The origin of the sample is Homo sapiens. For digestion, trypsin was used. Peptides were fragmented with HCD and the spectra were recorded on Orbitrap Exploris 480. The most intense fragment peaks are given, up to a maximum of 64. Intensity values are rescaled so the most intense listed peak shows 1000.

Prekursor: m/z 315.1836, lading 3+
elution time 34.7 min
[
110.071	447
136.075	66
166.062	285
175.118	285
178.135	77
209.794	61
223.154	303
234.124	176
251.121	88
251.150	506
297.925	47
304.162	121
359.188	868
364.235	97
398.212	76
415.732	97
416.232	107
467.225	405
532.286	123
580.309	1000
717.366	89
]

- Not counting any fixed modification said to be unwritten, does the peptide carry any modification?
  Negative.

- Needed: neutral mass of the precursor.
  Neutral mass: 942.529 Da; formula: (m/z − 1.00728) × 3.

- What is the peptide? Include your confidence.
  ILHLYER (0.99)

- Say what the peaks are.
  [(580.309, "y4"), (359.188, "y5++"), (251.150, "int LH"), (110.071, "immonium H"), (467.225, "y3"), (223.154, "int LH-CO"), (175.118, "y1"), (304.162, "y2"), (364.235, "b3"), (415.732, "y6++"), (717.366, "y5"), (136.075, "immonium Y")]

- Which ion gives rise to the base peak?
  It is y4 at m/z 580.309: the last 4 residues (LYER), charge 1+.

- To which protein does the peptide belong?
  Pyruvate carboxylase, mitochondrial (PC, P11498), residues 257 to 263.

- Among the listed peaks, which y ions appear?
  y1, y2, y3, y4, y5 and y6.